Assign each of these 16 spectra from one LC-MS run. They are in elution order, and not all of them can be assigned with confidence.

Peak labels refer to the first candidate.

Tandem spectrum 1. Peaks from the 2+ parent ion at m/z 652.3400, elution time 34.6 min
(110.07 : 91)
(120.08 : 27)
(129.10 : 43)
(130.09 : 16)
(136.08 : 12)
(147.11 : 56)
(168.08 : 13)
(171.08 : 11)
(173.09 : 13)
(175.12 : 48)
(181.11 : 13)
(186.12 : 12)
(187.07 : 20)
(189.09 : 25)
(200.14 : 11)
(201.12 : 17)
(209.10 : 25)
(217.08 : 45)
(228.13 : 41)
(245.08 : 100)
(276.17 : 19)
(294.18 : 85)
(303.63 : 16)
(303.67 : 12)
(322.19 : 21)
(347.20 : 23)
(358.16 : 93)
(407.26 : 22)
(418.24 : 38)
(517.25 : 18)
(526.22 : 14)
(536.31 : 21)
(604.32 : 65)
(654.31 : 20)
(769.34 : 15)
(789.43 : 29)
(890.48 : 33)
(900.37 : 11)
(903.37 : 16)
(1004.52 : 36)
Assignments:
y1 175.12
y2 276.17
y3 347.20
y4 418.24
y5 604.32
y6 789.43
y7 890.48
y8 1004.52
b2 187.07
Putative IDs:
  ADINTK[Carbamidomethyl]WAATR - 0.90
Error: -2.0 ppm
Bonds covered: 9 of 10
Protein's organism: Homo sapiens

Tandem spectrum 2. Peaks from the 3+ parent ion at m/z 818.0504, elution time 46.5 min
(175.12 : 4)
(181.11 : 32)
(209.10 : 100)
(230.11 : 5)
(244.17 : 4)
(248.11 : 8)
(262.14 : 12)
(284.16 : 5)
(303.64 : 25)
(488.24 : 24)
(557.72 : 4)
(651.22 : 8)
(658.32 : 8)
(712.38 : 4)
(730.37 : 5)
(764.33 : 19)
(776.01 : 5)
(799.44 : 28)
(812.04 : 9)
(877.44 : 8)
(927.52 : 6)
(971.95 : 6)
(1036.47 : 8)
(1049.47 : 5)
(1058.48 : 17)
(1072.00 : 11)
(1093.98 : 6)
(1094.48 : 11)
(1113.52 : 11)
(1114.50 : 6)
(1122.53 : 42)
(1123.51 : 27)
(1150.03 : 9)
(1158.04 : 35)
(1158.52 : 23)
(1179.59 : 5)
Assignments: -
Putative IDs: no confident match

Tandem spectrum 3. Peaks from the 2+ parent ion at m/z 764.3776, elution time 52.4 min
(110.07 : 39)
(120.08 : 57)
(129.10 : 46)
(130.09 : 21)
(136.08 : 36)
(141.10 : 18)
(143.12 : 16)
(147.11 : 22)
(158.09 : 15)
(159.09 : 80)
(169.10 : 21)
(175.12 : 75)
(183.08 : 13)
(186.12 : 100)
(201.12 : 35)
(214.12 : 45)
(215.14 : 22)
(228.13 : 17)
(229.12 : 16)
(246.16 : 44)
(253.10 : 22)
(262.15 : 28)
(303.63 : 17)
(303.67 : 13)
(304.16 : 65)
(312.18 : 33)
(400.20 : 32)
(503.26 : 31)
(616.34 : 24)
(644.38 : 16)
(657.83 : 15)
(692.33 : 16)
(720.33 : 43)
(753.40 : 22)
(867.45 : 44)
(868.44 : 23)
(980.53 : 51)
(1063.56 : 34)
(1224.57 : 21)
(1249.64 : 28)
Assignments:
y1 175.12
y2 246.16
y4 503.26
y5 616.34
y6 753.40
y7 867.45
y8 980.53
b2 214.12
b3 400.20
y1-NH3 158.09
y9-CH4SO 1063.56
y10-CH4SO 1249.64
a2 186.12
int. IN 228.13
immonium H 110.07
immonium W 159.09
Putative IDs:
  NVWM[Oxidation]INHLQEAR selected as M+1 - 0.99
Bonds covered: 9 of 11
Protein's organism: Homo sapiens

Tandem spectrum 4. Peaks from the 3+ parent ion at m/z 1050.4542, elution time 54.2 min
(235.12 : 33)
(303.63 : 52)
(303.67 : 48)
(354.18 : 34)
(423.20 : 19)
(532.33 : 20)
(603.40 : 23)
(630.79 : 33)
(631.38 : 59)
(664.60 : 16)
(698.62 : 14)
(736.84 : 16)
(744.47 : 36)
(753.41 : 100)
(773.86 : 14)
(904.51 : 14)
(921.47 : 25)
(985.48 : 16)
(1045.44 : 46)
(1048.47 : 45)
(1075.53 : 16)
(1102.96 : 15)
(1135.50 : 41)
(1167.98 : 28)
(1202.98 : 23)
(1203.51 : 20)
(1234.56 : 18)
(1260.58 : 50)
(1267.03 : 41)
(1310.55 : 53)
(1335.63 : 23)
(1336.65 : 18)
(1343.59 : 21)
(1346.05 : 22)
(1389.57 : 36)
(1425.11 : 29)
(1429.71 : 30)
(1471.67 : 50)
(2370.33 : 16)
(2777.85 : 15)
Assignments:
y10 1260.58
y10++ 630.79
y12 1471.67
y18++ 1045.44
y19++ 1102.96
y23++ 1267.03
y24++ 1310.55
y25++ 1346.05
y26++ 1389.57
y27++ 1425.11
b5-H2O 354.18
Putative IDs:
  GAATASASGAAEDGAC[Carbamidomethyl]GC[Carbamidomethyl]LPNPGTFEEC[Carbamidomethyl]HRK - 0.90
Error: +0.3 ppm
Bonds covered: 9 of 30
Protein's organism: Homo sapiens
Cleavage: one end was not made by the enzyme

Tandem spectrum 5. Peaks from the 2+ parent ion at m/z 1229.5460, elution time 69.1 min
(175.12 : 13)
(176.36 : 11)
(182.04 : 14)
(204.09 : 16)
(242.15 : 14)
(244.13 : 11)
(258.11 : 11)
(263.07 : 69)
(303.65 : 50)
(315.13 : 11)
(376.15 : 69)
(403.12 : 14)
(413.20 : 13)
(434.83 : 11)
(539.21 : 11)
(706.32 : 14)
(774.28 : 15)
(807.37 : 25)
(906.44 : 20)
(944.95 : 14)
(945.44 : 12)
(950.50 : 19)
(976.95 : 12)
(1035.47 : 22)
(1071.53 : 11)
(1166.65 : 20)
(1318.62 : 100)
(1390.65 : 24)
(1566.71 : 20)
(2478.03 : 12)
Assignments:
y6 706.32
y7 807.37
y8 906.44
y9 1035.47
y12 1318.62
b2 263.07
b3 376.15
b4 539.21
int. AQD 315.13
int. PSVE 413.20
Putative IDs:
  DM[Oxidation]LYSAQDQAPSVEVTDEDTVK selected as M+1 - 0.75
  DM[Oxidation]LYSAQDQ[Deamidated]APSVEVTDEDTVK - 0.05
  DM[Oxidation]LYSAQ[Deamidated]DQAPSVEVTDEDTVK - 0.05
The 1 Da shift has two readings: isotope or deamidation.
Protein's organism: Homo sapiens

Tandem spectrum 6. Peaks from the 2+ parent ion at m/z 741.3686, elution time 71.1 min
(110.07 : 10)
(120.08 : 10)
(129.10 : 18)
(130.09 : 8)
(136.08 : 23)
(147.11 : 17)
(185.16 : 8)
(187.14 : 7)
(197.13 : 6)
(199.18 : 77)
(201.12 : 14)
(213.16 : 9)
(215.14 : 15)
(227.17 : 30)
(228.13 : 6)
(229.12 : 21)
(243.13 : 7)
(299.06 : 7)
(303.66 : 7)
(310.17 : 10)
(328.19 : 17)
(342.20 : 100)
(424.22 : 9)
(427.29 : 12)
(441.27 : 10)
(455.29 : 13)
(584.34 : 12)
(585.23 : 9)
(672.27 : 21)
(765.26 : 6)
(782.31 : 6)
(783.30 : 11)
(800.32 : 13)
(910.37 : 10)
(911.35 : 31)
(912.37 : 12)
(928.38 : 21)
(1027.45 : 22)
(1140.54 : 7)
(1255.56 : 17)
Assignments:
y1 147.11
y2 310.17
y4 585.23
y5 672.27
y6 800.32
y7 928.38
y8 1027.45
y9 1140.54
y10 1255.56
b2 227.17
b3 342.20
b4 455.29
y1-H2O 129.10
y1-NH3 130.09
y6-H2O 782.31
y6-NH3 783.30
y7-H2O 910.37
y7-NH3 911.35
a2 199.18
a4 427.29
int. LV-CO 185.16
int. LD-CO 201.12
int. LV 213.16
int. VQ 228.13
int. LD 229.12
int. DLV 328.19
int. LDLV 441.27
immonium Y 136.08
Putative IDs:
  LLDLVQQSC[Carbamidomethyl]N[Deamidated]YK - 0.95
Error: -0.4 ppm
Bonds covered: 9 of 11
Protein's organism: Homo sapiens

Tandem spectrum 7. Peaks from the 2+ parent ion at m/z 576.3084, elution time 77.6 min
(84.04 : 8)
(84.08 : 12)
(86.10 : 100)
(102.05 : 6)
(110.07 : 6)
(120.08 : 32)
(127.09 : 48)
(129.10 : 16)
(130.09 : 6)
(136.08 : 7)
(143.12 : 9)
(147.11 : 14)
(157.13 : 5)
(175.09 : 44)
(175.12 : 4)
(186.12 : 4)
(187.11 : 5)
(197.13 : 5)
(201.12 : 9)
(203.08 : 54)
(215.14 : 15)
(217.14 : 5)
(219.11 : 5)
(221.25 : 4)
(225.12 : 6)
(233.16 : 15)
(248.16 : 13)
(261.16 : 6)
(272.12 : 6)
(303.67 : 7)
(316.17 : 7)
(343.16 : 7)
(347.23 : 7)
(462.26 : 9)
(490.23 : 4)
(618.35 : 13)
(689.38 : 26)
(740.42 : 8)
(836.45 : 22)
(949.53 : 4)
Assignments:
y1 147.11
y2 248.16
y3 347.23
y4 462.26
y6 618.35
y7 689.38
y8 836.45
y9 949.53
b2 203.08
b3 316.17
y1-H2O 129.10
y1-NH3 130.09
a2 175.09
int. VT 201.12
int. FA 219.11
int. IF-CO 233.16
int. IF 261.16
int. GVD 272.12
int. AGVD 343.16
immonium K-NH3 84.08
immonium L/I 86.10
immonium F 120.08
Putative IDs:
  AMIFAGVDVTK - 0.99
Error: -2.9 ppm
Bonds covered: 8 of 10
Cleavage: one end was not made by the enzyme

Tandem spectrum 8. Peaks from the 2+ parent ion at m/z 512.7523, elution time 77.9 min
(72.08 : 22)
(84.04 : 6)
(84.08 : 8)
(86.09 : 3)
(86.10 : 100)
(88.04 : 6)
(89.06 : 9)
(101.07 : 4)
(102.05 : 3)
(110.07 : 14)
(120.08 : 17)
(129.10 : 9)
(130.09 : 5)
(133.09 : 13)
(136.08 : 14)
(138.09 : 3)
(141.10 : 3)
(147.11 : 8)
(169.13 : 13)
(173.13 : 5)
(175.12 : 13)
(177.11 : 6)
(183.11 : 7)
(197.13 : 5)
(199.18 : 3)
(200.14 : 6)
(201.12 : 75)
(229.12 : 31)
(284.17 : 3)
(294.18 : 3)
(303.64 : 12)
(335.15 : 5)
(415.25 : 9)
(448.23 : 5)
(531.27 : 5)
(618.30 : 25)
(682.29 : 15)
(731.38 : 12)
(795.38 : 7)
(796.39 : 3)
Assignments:
y1 175.12
y2 335.15
y3 448.23
y5 682.29
y6 795.38
b2 229.12
y4-CH4SO 531.27
y5-CH4SO 618.30
y6-CH4SO 731.38
a1 88.04
a2 201.12
immonium L/I 86.10
Putative IDs:
  DLLSM[Oxidation]LC[Carbamidomethyl]R selected as M+1 - 0.99
Bonds covered: 5 of 7
Protein's organism: Homo sapiens

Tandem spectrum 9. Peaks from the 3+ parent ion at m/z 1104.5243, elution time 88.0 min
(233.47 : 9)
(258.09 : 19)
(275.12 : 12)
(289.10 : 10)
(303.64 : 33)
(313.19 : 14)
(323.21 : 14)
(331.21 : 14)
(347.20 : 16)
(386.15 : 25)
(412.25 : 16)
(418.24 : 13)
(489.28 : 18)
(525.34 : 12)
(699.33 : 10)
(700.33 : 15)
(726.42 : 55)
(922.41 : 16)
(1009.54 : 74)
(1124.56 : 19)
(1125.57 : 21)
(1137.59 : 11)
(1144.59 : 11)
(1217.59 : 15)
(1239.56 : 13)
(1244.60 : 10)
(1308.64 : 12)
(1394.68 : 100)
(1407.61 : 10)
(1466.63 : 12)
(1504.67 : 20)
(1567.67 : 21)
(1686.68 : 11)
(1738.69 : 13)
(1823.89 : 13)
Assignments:
y3 331.21
y7 726.42
y10 1009.54
y11 1137.59
y13 1394.68
y17 1823.89
b10 1217.59
int. PC[Carbamidomethyl]Q 386.15
Putative IDs:
  VNEDTM[Oxidation]ELIRGPDGVC[Carbamidomethyl]IPC[Carbamidomethyl]QPGEPGQLVGR selected as M+2 - 0.55
  VN[Deamidated]EDTM[Oxidation]ELIRGPDGVC[Carbamidomethyl]IPC[Carbamidomethyl]QPGEPGQLVGR selected as M+1 - 0.05
The 1 Da shift has two readings: isotope or deamidation.

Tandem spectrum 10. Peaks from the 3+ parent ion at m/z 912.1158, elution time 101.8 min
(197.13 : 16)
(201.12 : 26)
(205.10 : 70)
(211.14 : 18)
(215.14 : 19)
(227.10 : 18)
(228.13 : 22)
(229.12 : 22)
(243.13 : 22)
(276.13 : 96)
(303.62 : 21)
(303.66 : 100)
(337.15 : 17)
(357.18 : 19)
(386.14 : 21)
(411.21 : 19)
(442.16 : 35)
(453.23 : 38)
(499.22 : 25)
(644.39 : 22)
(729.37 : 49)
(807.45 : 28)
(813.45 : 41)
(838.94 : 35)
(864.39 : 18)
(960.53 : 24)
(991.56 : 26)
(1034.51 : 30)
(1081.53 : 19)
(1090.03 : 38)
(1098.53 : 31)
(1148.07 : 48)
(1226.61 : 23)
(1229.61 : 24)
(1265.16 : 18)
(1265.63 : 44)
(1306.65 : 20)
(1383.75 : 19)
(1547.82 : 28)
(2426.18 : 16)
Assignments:
y5 644.39
y6 807.45
y8 991.56
y11 1306.65
y14++ 838.94
y17++ 1034.51
y18++ 1098.53
y19++ 1148.07
y20++ 1229.61
b2 205.10
b3 276.13
y18-NH3++ 1090.03
Putative IDs:
  GFAYVQFEDVRDAEDALYNLNRK selected as M+1 - 0.90
Bonds covered: 10 of 22
Protein's organism: Homo sapiens

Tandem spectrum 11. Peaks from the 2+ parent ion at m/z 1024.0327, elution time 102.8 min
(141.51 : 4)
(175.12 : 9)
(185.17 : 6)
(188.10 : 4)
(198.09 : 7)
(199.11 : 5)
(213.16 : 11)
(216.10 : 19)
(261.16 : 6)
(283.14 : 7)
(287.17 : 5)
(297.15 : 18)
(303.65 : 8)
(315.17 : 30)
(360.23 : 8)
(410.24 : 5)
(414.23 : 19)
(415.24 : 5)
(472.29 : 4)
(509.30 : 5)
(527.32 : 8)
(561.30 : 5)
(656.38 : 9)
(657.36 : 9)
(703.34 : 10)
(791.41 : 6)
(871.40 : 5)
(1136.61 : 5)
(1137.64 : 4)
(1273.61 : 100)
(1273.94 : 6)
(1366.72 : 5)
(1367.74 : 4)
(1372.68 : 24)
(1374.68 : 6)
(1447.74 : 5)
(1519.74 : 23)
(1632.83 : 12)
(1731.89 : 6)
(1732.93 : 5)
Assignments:
y12 1519.74
y13 1632.83
y14 1731.89
b3 315.17
b4 414.23
b5 527.32
b3-H2O 297.15
b5-H2O 509.30
a3 287.17
Putative IDs:
  VSQVIMEKSTMLYNKFK selected as M+1 - 0.60

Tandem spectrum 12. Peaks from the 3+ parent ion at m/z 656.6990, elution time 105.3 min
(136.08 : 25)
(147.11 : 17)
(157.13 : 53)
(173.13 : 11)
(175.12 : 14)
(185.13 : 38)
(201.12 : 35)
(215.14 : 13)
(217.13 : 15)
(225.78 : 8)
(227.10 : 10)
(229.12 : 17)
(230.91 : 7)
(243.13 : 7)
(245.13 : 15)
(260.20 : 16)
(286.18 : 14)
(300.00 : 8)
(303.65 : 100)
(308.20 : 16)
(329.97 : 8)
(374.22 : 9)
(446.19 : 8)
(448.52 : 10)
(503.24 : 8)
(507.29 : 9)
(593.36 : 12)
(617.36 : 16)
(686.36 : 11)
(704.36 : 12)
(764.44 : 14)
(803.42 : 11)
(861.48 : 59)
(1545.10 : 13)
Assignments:
y1 147.11
y2 260.20
y6 617.36
y7 764.44
y8 861.48
b2 185.13
b3 286.18
b6 593.36
a2 157.13
int. PPL 308.20
Putative IDs:
  AITPPLPESTVPFSNGVLK selected as M+1 - 0.90
Bonds covered: 8 of 18
Protein's organism: Homo sapiens

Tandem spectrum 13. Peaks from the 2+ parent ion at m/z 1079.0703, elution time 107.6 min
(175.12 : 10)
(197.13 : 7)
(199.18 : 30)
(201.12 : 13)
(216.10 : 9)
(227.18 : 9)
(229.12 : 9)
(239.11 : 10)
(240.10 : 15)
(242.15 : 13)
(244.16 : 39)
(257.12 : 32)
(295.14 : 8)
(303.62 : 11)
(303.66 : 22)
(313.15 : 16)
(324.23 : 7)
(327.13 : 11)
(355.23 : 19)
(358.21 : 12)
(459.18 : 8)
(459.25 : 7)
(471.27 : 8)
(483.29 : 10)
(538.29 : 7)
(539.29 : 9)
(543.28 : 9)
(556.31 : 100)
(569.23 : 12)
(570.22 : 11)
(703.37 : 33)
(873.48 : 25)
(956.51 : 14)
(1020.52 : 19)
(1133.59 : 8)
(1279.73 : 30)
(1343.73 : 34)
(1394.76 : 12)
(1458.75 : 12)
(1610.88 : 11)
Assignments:
y2 244.16
y3 358.21
y4 459.25
y5 556.31
y6 703.37
y8 873.48
y9 1020.52
y10 1133.59
y12 1343.73
y13 1458.75
b2 227.18
b3 355.23
b4 483.29
y5-H2O 538.29
y5-NH3 539.29
y9-CH4SO 956.51
y12-CH4SO 1279.73
y13-CH4SO 1394.76
a2 199.18
int. QS 216.10
int. LQ 242.15
int. QQ 257.12
int. PTN-H2O 295.14
int. PTN 313.15
int. PLL 324.23
int. QSQD 459.18
Putative IDs:
  LLQQSQDPLLM[Oxidation]GLFPTNPK selected as M+1 - 0.98
Bonds covered: 13 of 18
Protein's organism: Homo sapiens

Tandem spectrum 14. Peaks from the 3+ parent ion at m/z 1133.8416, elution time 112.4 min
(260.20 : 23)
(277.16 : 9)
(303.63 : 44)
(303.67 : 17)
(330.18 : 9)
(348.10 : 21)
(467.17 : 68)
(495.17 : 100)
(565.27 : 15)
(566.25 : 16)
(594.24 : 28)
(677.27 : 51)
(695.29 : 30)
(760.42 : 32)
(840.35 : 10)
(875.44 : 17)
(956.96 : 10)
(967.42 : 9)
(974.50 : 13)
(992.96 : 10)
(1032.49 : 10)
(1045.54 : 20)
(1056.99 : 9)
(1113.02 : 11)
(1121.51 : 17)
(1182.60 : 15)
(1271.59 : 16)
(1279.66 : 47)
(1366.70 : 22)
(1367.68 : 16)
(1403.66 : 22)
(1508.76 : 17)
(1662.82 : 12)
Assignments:
y2 260.20
y7 760.42
y8 875.44
y9 974.50
y10 1045.54
y11 1182.60
y12 1279.66
y13 1366.70
y15 1508.76
y19++ 956.96
y21++ 1056.99
y22++ 1121.51
y25++ 1271.59
y27++ 1403.66
b3 348.10
b4 495.17
b5 594.24
b6 695.29
y22-NH3++ 1113.02
b6-H2O 677.27
b7-H2O 840.35
a4 467.17
a5 566.25
Putative IDs:
  C[Pyro-carbamidomethyl]FGFVTYSNVEEADAAM[Oxidation]AASPHAVDGNTVELK - 0.70

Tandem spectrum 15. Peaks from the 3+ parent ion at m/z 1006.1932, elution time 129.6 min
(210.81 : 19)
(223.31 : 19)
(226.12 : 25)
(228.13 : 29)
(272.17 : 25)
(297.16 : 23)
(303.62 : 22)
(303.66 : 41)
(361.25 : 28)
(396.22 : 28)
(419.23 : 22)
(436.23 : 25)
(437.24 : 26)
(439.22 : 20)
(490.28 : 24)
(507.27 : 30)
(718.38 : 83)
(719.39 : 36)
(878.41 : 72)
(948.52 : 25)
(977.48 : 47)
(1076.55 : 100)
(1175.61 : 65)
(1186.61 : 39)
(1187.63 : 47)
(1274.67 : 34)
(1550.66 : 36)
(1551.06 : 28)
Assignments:
y3 361.25
y4 490.28
y6 718.38
y7 878.41
y8 977.48
y9 1076.55
y10 1175.61
y11 1274.67
b11 1186.61
int. GLG 228.13
Putative IDs:
  LDSTRGLLC[Carbamidomethyl]GLGAGVAEAVVVVC[Carbamidomethyl]PMETIK selected as M+1 - 0.90
Bonds covered: 9 of 28
Protein's organism: Homo sapiens

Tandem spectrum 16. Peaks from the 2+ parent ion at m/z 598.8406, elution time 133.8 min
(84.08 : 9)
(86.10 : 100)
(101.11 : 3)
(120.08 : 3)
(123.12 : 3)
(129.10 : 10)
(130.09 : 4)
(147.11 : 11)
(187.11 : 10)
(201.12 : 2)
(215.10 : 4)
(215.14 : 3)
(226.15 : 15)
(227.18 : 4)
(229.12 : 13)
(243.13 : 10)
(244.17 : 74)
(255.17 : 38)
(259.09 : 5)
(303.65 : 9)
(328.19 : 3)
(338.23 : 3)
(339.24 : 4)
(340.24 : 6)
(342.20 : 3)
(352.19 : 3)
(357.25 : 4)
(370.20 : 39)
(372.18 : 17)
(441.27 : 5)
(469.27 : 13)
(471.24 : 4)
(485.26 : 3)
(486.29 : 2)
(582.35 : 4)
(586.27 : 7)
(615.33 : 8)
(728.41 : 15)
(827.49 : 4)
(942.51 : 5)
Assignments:
y1 147.11
y2 244.17
y3 357.25
y4 486.29
y5 615.33
y6 728.41
y7 827.49
y8 942.51
b2 255.17
b3 370.20
b4 469.27
b5 582.35
y1-H2O 129.10
y1-NH3 130.09
y2-H2O 226.15
y3-H2O 339.24
b3-H2O 352.19
a2 227.18
a3 342.20
a4 441.27
int. DV-CO 187.11
int. LD-CO 201.12
int. DV 215.10
int. LE-CO 215.14
int. LD 229.12
int. LE 243.13
int. EE 259.09
int. LDV 328.19
int. LEE 372.18
int. VLEE 471.24
int. LEEI 485.26
immonium K-NH3 84.08
immonium L/I 86.10
immonium K 101.11
Putative IDs:
  [Formyl]-ILDVLEEIPK - 0.90
Error: -2.8 ppm
Bonds covered: 8 of 9
Protein's organism: Homo sapiens

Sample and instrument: Organisms in this study: Caenorhabditis elegans and Homo sapiens. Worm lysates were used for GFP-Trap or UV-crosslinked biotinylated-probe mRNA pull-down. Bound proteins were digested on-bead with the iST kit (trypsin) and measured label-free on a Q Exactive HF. Protein cleavage by trypsin. Mass spectrometer Q Exactive HF, fragmentation HCD.